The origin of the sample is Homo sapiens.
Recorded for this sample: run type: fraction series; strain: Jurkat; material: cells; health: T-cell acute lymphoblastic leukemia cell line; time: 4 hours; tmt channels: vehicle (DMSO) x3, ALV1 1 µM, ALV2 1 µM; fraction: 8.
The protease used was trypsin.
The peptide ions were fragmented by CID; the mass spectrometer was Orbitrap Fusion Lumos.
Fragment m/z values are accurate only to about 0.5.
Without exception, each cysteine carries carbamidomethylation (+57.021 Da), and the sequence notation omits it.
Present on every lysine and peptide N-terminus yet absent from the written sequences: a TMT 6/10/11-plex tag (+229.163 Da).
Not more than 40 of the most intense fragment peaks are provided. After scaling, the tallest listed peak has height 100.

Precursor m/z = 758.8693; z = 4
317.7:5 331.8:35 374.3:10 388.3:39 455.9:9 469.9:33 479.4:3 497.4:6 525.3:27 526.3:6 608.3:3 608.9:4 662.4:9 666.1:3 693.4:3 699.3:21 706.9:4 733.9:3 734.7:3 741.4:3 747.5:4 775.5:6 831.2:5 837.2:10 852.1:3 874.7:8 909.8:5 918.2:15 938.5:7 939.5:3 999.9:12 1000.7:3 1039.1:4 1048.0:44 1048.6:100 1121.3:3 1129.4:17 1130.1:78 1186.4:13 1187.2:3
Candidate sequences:
  ASHHIYPYSSSQDDEEWLRPVMR - almost certain
Modifications: only the fixed ones | Formula: C131[13C]4H199N36[15N]O41S | Calculated mass: 3031.4449 Da | Backbone bonds with an ion: 10 of 22 | Taxon: Homo sapiens
Fragment ions: 331.8 is b_4++, 388.3 is b_2 or b_5++, 469.9 is b_6++, 479.4 is y_7++, 497.4 is a_3, 525.3 is b_3, 526.3 is b_3 isotope, 608.3 is y_9++, 662.4 is b_4, 699.3 is y_17+++, 775.5 is b_5, 837.2 is y_20+++, 852.1 is b_13++, 874.7 is y_14++, 918.2 is y_15++, 938.5 is b_6, 999.9 is y_16++, 1048.0 is y_17++, 1129.4 is y_18++, 1186.4 is y_19++